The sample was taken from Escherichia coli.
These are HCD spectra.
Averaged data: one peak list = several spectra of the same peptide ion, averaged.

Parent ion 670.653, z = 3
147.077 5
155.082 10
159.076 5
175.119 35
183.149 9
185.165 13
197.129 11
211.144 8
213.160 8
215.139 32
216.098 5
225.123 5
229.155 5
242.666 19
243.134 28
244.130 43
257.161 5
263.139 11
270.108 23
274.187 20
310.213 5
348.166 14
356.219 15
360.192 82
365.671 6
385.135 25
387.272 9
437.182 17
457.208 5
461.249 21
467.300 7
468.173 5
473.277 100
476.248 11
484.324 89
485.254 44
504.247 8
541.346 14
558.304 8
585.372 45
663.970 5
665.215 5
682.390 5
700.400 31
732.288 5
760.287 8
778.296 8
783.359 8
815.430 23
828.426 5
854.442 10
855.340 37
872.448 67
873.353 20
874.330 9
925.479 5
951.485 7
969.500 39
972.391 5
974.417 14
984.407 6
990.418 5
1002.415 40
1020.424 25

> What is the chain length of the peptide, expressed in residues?
17 residues.

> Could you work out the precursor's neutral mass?
Mass (neutral) 2008.937 Da, computed as (m/z − 1.00728) × 3.

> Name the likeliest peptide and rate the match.
ELLSQY(no2)DFPGDDTPIVR
Confidence: very strong, 99%

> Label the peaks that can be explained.
y1 at 175.119; y2 at 274.187; y3 at 387.272; y4 at 484.324; y4++ at 242.666; y5 at 585.372; y6 at 700.400; y7 at 815.430; y8 at 872.448; y9 at 969.500; y9++ at 485.254; b2 at 243.134; b3 at 356.219; y2-NH3 at 257.161; y4-NH3 at 467.300; y6-H2O at 682.390; y8-H2O at 854.442; y9-H2O at 951.485; y9-H2O++ at 476.248; b2-H2O at 225.123; a2 at 215.139; int. PG at 155.082; int. PI-CO at 183.149; int. IV-CO at 185.165; int. PI at 211.144; int. IV at 213.160; int. SQ at 216.098; int. PGD at 270.108; int. PIV at 310.213; int. PGDD at 385.135

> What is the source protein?
Elongation factor Tu 2 (tufB, P0CE48), residues 156 to 172; it is shared, with other genes numbering 1.

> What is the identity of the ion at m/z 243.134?
The ion observed at m/z 243.134 is b2. It represents the first 2 residues (EL), charge 1+.

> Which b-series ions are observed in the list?
b2 and b3.

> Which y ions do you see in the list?
y1, y2, y3, y4, y5, y6, y7, y8 and y9.